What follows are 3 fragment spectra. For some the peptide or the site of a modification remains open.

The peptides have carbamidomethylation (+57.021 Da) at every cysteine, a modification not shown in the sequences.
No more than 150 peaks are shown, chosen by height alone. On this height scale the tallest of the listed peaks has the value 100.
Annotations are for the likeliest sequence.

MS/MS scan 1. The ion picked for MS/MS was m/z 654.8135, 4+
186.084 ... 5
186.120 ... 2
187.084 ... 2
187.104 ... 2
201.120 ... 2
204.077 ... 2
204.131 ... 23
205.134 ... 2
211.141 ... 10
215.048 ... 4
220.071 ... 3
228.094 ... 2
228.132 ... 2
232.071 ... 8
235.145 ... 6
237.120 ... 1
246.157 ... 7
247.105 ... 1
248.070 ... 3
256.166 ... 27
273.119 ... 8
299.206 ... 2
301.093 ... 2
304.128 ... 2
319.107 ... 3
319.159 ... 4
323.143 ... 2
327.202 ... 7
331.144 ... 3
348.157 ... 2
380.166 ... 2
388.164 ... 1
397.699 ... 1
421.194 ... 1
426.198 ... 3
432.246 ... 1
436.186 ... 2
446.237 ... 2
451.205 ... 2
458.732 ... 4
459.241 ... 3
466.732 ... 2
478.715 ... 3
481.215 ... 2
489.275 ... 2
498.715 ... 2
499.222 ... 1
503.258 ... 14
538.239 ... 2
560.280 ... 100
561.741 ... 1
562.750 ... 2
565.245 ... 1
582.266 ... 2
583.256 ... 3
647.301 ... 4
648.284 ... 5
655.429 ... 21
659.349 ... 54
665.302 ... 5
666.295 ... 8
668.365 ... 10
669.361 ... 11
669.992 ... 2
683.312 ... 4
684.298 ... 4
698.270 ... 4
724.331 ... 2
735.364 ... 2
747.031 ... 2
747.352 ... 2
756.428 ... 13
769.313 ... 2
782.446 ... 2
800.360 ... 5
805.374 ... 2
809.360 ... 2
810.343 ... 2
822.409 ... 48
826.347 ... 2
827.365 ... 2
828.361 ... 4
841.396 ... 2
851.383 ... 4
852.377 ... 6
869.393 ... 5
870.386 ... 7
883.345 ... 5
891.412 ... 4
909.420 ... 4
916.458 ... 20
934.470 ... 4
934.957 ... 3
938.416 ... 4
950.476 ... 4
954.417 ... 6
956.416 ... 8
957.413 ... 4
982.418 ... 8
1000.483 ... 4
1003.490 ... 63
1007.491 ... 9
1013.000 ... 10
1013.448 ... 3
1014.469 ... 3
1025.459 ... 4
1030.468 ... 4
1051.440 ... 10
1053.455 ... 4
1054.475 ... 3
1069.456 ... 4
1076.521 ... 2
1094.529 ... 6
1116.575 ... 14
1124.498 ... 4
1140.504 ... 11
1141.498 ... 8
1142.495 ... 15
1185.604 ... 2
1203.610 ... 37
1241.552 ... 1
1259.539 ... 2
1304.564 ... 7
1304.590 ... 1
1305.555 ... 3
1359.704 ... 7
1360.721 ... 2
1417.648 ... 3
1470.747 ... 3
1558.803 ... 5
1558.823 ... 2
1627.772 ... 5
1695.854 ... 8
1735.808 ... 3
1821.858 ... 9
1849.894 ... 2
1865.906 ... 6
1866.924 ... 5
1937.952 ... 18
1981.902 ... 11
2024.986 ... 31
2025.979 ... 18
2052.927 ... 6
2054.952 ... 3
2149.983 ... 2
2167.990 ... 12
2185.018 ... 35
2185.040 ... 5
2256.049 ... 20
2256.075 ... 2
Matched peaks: no ion series assigned
Ranking: no reliable match

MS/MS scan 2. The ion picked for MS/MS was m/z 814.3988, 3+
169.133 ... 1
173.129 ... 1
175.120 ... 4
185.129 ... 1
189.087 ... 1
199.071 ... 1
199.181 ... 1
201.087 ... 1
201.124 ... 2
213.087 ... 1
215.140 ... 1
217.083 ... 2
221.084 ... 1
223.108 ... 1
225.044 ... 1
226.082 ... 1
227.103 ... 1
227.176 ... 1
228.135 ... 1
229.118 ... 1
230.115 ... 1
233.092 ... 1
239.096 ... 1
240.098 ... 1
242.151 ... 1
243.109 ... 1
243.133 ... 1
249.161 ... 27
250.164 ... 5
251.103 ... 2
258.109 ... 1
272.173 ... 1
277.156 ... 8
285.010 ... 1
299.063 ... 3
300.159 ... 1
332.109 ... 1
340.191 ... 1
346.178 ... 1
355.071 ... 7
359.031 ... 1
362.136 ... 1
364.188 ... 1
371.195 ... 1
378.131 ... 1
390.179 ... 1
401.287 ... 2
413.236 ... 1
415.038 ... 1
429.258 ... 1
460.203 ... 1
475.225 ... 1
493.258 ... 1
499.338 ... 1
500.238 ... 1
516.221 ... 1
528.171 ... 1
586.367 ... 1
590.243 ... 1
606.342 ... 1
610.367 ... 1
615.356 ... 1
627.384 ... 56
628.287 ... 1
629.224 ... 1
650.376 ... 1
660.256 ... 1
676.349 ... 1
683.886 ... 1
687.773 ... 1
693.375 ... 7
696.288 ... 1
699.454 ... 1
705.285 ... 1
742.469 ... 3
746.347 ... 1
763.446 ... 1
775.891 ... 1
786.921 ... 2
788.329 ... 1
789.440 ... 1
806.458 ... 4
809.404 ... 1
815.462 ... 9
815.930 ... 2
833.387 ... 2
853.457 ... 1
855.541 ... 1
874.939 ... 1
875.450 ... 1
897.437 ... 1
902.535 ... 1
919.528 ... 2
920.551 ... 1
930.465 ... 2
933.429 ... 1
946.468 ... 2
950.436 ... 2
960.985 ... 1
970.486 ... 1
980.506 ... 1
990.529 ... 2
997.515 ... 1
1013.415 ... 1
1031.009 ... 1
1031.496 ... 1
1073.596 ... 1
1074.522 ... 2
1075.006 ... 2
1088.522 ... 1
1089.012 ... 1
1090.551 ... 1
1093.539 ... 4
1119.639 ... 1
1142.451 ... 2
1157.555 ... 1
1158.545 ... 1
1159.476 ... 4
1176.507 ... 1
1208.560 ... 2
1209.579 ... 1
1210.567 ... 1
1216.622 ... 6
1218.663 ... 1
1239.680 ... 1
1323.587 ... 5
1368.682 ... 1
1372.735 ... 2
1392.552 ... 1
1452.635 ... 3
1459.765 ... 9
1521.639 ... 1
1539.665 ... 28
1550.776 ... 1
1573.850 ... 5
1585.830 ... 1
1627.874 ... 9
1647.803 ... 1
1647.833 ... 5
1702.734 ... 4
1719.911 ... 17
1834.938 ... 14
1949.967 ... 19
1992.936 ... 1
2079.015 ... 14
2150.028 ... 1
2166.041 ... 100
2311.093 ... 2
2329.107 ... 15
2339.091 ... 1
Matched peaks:
175.120,y1
493.258,y3
606.342,y4
693.375,y5
806.458,y6
258.109,b2
371.195,b3
500.238,b4
788.329,b6
1159.476,b9
429.258,y3-64
676.349,y5-17
789.440,y6-17
855.541,y7-64
1142.451,b9-17
1392.552,b11-17
230.115,a2
346.178,int YSL-18
364.188,int YSL
Ranking:
* QEIECQNQEYSLLLSIK(+43.01)M(+15.99)R: likely, 75%

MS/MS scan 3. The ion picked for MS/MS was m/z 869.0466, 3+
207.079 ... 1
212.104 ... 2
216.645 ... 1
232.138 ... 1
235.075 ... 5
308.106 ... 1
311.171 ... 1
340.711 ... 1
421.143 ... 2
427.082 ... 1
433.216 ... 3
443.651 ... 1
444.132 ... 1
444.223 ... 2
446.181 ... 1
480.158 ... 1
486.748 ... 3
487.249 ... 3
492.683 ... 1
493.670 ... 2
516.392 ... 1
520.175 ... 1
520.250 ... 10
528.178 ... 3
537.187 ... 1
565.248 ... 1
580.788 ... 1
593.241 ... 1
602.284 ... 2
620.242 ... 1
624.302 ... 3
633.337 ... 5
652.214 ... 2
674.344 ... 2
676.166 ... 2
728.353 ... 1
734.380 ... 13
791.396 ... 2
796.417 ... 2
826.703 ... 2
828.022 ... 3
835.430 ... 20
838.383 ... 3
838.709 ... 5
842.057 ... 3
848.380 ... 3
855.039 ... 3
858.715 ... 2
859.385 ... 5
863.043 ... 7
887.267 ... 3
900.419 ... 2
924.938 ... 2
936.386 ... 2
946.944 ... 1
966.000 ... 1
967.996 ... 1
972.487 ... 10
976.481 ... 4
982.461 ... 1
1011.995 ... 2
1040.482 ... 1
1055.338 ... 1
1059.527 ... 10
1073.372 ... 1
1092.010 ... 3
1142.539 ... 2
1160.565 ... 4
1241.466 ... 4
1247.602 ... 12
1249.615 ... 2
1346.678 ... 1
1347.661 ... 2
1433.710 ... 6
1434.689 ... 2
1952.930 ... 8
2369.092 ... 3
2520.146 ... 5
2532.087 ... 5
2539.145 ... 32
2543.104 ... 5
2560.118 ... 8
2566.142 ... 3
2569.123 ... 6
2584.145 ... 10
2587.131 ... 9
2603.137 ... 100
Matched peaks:
433.216,y5
520.250,y6
633.337,y7
734.380,y8
835.430,y9
972.487,y10
486.748,y10^2
1059.527,y11
1160.565,y12
580.788,y12^2
1247.602,y13
624.302,y13^2
1346.678,y14
1433.710,y15
235.075,b2
676.166,b6
887.267,b8
1073.372,b10
936.386,b18^2
427.082,b4-18
1055.338,b10-18
1241.466,b12-18
207.079,a2
863.043,prec-18^3
311.171,int PNV
487.249,y10^2 13C
Ranking:
* M(+15.99)SGECAPNVSVSVSTSHTTISGGGSR and an aluminium ion in place of three protons (+23.958 Da), position not fixed by the fragments: very likely, 90%

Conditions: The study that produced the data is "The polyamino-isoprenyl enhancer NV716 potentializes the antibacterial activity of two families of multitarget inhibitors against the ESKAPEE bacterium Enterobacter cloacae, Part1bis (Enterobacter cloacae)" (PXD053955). The sample was taken from Enterobacter cloacae. The proteins underwent trypsin digestion. The instrument used was Q Exactive Plus. Charge deconvolution was applied to those fragments whose charge was readable.